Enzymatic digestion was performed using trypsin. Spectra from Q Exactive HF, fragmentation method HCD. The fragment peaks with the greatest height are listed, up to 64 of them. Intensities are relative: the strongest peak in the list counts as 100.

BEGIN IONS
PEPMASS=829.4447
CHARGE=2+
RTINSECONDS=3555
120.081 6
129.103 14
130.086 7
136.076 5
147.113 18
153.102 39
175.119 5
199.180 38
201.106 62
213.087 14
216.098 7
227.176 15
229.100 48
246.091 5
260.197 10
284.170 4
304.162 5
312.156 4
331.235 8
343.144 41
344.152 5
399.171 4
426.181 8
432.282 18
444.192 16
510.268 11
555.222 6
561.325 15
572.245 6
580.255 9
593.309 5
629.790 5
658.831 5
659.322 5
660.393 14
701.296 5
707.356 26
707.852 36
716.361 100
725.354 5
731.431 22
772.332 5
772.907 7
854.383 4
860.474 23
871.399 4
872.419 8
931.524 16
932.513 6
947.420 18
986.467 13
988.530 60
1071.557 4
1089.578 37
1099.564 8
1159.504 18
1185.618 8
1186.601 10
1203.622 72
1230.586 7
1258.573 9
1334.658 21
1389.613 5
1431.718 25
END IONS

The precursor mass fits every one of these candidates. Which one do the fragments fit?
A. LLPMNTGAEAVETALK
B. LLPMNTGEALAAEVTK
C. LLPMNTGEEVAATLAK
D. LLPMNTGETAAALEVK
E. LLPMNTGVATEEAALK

Answer: A

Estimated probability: 99%
Fragment assignments:
mz,ion
129.103,y1-H2O
130.086,y1-NH3
147.113,y1
199.180,a2
201.106,internal PM-CO
216.098,internal NT
227.176,b2
229.100,internal PM
246.091,internal MN
260.197,y2
331.235,y3
343.144,internal PMN
432.282,y4
444.192,internal PMNT
561.325,y5
593.309,y12-H2O++
658.831,y13-H2O++
659.322,y13-NH3++
660.393,y6
707.356,y14-H2O++
707.852,y14-NH3++
716.361,y14++
731.431,y7
772.907,y15++
860.474,y8
988.530,y10
1089.578,y11
1185.618,y12-H2O
1186.601,y12-NH3
1203.622,y12
1334.658,y13
1431.718,y14
Probably co-isolated: LDFDRDANPDVMLNFNTPEHK, 3+, precursor 830.06. Ions: y2 284.170, y4 510.268, y6 725.354, b8 947.420, y8 986.467, b10 1159.504, b11 1258.573, b12 1389.613